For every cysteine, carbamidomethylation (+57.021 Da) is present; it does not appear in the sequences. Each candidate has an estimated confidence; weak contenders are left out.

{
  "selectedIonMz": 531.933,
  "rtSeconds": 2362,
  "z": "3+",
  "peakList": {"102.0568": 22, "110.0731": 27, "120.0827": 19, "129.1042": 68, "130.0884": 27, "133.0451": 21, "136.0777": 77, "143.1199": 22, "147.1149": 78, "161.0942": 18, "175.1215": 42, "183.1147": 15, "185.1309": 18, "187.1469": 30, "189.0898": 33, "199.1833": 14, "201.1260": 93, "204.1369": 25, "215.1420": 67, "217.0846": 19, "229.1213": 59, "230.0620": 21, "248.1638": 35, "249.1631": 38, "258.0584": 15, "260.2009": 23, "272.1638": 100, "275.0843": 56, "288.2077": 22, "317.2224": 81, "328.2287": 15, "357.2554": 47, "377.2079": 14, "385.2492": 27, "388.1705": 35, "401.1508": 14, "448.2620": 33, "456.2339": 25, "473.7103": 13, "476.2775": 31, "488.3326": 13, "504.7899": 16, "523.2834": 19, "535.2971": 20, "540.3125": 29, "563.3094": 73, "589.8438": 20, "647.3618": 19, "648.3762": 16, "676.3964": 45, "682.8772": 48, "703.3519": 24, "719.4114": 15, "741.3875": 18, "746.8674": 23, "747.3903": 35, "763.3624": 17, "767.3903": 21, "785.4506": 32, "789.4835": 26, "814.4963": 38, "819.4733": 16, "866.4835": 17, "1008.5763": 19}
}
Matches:
* TSN(deam)RHDYALSPFGK: 0.95
Chemical formula: C70H104N20O23
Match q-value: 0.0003
Organism: Carnobacterium maltaromaticum
Residues the ladder does not order: N3-Y7, P11-F12
Interpreted peaks: 147.1149 (y1) | 204.1369 (y2) | 448.2620 (y4) | 535.2971 (y5) | 648.3762 (y6) | 719.4114 (y7) | 703.3519 (y12++) | 746.8674 (y13++) | 189.0898 (b2) | 473.7103 (b8++) | 129.1042 (y1-H2O) | 130.0884 (y1-NH3) | 161.0942 (a2) | 272.1638 (internal ALS) | 110.0731 (imm H) | 120.0827 (imm F) | 136.0777 (imm Y)

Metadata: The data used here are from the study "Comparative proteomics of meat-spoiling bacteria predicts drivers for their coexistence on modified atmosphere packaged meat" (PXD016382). The sample: material: bacterial cells; medium: meat simulation medium; time: exponential growth phase. Enzymatic digestion was performed using trypsin. Data were collected with HCD fragmentation on Q Exactive HF-X.